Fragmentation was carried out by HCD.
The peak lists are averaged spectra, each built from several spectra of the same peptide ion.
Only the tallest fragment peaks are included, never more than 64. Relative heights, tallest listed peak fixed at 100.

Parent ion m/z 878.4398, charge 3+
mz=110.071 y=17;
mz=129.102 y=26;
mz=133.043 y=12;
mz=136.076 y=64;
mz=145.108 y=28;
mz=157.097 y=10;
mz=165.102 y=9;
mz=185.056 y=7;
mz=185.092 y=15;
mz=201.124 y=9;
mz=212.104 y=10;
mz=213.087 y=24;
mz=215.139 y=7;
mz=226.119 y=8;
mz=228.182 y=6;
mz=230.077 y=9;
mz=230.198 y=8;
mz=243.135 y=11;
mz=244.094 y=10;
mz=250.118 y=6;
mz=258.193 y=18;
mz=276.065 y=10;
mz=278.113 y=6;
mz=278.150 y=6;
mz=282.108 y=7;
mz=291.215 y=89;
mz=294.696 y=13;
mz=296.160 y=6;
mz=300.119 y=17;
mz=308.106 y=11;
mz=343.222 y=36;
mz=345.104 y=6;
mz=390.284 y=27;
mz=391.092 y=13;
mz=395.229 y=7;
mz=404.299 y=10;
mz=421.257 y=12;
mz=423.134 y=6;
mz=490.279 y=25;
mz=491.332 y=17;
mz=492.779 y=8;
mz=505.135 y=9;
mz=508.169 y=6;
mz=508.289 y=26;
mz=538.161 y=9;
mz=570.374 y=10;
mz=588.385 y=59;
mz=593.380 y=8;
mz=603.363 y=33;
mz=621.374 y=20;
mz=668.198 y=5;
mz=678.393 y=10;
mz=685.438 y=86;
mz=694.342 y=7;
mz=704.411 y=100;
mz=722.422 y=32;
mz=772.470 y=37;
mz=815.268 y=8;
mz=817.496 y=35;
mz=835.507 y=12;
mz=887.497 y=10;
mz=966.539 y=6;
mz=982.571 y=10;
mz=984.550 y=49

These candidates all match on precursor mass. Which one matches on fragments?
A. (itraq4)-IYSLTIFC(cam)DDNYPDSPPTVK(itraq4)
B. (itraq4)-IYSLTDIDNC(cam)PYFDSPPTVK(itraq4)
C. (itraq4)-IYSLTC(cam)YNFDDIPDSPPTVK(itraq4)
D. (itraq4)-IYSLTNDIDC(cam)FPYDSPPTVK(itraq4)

Candidate A, (itraq4)-IYSLTIFC(cam)DDNYPDSPPTVK(itraq4). Matched fragment ions of the b and y series: 18 for A, 14 for B, 16 for C and 14 for D.

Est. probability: 0.99
Assigned peaks: 133.04 is imm(C(cam)), 136.08 is imm(Y), 145.11 is whole tag, 157.10 is int. SP-CO, 185.09 is int. SP, 201.12 is int. SL, 213.09 is int. PD, 215.14 is int. LT, 230.08 is int. DN, 230.20 is a1, 250.12 is int. NY-CO, 258.19 is b1, 276.07 is int. C(cam)D, 278.11 is int. NY, 278.15 is int. PPT-H2O, 282.11 is int. PDS-H2O, 291.22 is y1, 294.70 is y4++, 296.16 is int. PPT, 300.12 is int. PDS, 308.11 is int. FC(cam), 343.22 is y5++, 345.10 is int. DDN, 390.28 is y2, 391.09 is int. C(cam)DD, 395.23 is int. PPTV, 421.26 is b2, 423.13 is int. FC(cam)D, 490.28 is b3-H2O, 491.33 is y3, 492.78 is y8++, 505.14 is int. C(cam)DDN, 508.17 is int. DDNY, 508.29 is b3, 538.16 is int. FC(cam)DD, 570.37 is y4-H2O, 588.39 is y4, 593.38 is a4, 603.36 is b4-H2O, 621.37 is b4, 685.44 is y5, 704.41 is b5-H2O, 722.42 is b5, 772.47 is y6, 817.50 is b6-H2O, 835.51 is b6, 887.50 is y7, 966.54 is y8-H2O, 982.57 is b7, 984.55 is y8